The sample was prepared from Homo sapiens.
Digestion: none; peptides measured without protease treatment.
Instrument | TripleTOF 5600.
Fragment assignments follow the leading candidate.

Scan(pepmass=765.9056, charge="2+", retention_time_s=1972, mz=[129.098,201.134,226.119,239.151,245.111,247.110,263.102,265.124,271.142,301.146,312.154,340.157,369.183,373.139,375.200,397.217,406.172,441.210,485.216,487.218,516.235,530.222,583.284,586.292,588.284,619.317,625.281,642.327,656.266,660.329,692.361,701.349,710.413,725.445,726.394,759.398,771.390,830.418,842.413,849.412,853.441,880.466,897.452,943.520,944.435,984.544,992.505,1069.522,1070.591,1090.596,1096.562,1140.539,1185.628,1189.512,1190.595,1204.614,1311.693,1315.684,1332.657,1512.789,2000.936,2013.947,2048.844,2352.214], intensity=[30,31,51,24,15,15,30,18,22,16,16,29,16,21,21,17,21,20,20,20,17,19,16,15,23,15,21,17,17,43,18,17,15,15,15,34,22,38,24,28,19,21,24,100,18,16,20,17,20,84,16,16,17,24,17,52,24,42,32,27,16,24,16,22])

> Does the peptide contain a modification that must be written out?
The answer is no.

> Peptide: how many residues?
Peptide length = 14 residues.

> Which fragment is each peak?
660.329	y6
759.398	y7
830.418	y8
943.520	y9
1090.596	y10
1204.614	y11
1332.657	y12
441.210	b4
588.284	b5
701.349	b6
984.544	b9
692.361	b13²⁺
373.139	y4-H2O
530.222	y5-NH3
642.327	y6-H2O
1315.684	y12-NH3
853.441	b8-H2O
340.157	internal PQN
375.200	internal NFL

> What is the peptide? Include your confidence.
TPQNFLAVLRGDAE (confidence 99%)